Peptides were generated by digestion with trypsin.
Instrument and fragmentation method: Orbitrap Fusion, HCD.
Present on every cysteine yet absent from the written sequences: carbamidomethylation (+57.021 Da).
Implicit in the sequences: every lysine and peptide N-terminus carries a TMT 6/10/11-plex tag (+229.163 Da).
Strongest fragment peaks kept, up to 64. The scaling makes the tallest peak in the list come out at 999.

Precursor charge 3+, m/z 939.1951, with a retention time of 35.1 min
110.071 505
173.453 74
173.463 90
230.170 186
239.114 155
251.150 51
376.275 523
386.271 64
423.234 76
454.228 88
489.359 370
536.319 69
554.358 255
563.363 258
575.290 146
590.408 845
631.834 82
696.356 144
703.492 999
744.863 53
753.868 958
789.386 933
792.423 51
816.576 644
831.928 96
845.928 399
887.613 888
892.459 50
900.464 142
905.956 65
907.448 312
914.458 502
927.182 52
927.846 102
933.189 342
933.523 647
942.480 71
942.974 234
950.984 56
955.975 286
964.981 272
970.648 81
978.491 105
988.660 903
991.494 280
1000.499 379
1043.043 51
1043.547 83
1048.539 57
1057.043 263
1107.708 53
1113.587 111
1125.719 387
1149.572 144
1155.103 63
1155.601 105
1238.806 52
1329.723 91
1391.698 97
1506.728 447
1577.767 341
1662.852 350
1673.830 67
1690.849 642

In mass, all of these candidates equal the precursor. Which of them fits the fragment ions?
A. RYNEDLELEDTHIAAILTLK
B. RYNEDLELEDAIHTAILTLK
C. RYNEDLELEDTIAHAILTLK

Result: B, RYNEDLELEDAIHTAILTLK.

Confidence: secure, 99%
Annotated peaks:
mz,ion
110.071,imm H
230.170,intact tag
239.114,internal HT
251.150,internal IH
376.275,y1
386.271,b1
423.234,internal AIHT
454.228,b5^2
489.359,y2
554.358,y8-H2O^2
563.363,y8^2
575.290,b7^2
590.408,y3
631.834,b8^2
696.356,b9^2
703.492,y4
744.863,b10-H2O^2
753.868,b10^2
789.386,b11^2
792.423,b4
816.576,y5
845.928,b12^2
887.613,y6
907.448,b5
914.458,b13^2
933.189,p-H2O^3
933.523,p-NH3^3
955.975,b14-H2O^2
964.981,b14^2
970.648,y7-H2O
988.660,y7
991.494,b15-H2O^2
1000.499,b15^2
1057.043,b16^2
1107.708,y8-H2O
1113.587,b17^2
1125.719,y8
1149.572,b7
1155.103,b18-H2O^2
1155.601,b18-NH3^2
1238.806,y9
1391.698,b9
1506.728,b10
1577.767,b11
1662.852,a12
1673.830,b12-NH3
1690.849,b12